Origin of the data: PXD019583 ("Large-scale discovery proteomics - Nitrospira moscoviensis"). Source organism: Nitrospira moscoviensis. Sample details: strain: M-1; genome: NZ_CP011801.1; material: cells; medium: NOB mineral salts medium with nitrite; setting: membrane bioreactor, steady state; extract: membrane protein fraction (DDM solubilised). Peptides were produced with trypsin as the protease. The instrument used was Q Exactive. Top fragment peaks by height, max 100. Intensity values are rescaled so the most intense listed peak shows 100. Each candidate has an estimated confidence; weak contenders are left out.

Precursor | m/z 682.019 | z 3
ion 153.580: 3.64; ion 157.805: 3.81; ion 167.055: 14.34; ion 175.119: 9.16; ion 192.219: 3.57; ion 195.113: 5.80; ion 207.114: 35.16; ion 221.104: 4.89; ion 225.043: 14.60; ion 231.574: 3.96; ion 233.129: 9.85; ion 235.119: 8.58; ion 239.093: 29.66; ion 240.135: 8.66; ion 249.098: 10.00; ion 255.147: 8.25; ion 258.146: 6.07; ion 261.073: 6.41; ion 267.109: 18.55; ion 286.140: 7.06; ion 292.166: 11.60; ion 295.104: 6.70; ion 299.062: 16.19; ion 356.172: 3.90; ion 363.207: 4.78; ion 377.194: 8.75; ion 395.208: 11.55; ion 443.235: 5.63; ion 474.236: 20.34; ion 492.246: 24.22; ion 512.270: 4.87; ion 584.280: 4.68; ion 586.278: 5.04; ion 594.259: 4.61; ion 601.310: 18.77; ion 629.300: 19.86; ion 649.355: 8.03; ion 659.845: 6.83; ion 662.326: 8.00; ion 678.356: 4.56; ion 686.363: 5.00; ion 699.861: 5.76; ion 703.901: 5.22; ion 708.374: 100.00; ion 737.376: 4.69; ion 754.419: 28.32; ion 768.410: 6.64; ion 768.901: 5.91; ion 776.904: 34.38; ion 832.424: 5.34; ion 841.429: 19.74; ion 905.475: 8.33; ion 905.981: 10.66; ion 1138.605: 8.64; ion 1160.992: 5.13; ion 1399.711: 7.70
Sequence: AYKEHPYGTSRPTIGGGPR
Assignment confidence: 0.90
Chemical formula: C90H138N28O27
Calculated monoisotopic mass: 2043.0286 Da
Explained intensity: 66%
Bonds covered: 8 of 18
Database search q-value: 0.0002
Protein: Uncharacterized protein (NITMOv2_1456, A0A0K2GAA6)
Protein positions: 129-147
Matched peaks:
- 175.119: y1
- 443.235: y5
- 754.419: y8
- 659.845: y13^2
- 708.374: y14^2
- 776.904: y15^2
- 841.429: y16^2
- 905.475: y17^2
- 363.207: b3
- 492.246: b4
- 629.300: b5
- 255.147: y2-NH3
- 1138.605: y12-NH3
- 699.861: y14-NH3^2
- 832.424: y16-H2O^2
- 474.236: b4-H2O
- 207.114: a2
- 601.310: a5
- 235.119: int. HP
- 240.135: int. KE-H2O
- 249.098: int. EH-H2O
- 258.146: int. KE
- 267.109: int. EH
- 292.166: int. YK
- 662.326: int. PYGTSR
- 905.981: y17^2 iso1